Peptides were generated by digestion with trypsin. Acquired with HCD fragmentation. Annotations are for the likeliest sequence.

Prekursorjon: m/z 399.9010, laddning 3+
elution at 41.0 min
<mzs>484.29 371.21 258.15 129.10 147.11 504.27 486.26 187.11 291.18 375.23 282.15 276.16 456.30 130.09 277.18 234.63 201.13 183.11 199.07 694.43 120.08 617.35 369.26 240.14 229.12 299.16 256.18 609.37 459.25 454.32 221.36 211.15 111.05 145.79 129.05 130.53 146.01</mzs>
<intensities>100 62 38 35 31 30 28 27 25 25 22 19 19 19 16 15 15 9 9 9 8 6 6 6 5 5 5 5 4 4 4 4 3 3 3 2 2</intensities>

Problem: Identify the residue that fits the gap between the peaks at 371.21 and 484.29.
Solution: The match is leucine or isoleucine (L/I): gap 113.08, residue mass 113.08.

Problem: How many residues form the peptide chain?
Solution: 10 residues long.

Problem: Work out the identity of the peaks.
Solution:
m/z 129.10: y1-H2O
m/z 130.09: y1-NH3
m/z 147.11: y1
m/z 187.11: a2
m/z 201.13: internal EV-CO
m/z 229.12: internal EV
m/z 256.18: internal VR
m/z 258.15: y2-H2O
m/z 276.16: y2
m/z 291.18: b5²⁺
m/z 369.26: internal VRL
m/z 371.21: b3
m/z 375.23: y3
m/z 456.30: a4
m/z 484.29: b4
m/z 486.26: y4-H2O
m/z 504.27: y4
m/z 617.35: y5
m/z 694.43: b6

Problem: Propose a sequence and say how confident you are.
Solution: DVRLPLEVEK
Confidence: high, 99%

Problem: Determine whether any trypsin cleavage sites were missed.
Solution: Total missed: 1 (after R3).

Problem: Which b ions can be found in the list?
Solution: b3, b4, b5 and b6.

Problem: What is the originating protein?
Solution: Krev interaction trapped protein 1 (KRIT1, O00522), residues 511 to 520.